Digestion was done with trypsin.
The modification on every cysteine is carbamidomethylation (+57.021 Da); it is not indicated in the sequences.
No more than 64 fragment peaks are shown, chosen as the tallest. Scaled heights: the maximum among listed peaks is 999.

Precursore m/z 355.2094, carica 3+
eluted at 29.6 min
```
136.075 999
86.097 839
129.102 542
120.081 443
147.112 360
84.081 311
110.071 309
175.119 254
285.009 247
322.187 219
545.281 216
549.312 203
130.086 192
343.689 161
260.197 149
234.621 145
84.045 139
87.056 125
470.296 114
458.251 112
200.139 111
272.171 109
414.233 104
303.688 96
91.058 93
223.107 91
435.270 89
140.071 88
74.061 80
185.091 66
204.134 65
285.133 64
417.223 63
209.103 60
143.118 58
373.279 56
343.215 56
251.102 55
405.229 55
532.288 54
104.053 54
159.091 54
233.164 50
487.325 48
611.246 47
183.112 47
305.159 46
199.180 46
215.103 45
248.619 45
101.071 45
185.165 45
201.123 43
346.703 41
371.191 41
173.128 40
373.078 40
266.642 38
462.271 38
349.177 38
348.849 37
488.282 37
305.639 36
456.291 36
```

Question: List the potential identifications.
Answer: AKVDYNLLK, probability 99%

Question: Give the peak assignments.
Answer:
* 136.075 = immonium Y
* 86.097 = immonium L/I
* 129.102 = y1-H2O
* 147.112 = y1
* 84.081 = immonium K-NH3
* 130.086 = y1-NH3
* 260.197 = y2
* 87.056 = immonium N
* 470.296 = y4-NH3
* 200.139 = b2
* 414.233 = b4
* 74.061 = y1++
* 373.279 = y3
* 487.325 = y4
* 183.112 = b2-NH3
* 488.282 = y8-NH3++

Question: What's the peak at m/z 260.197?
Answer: m/z 260.197 is assigned as y2, that is, the last 2 residues (LK), charge 1+.

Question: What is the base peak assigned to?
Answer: m/z: 136.075 | Ion: immonium Y | Description: the immonium ion of tyrosine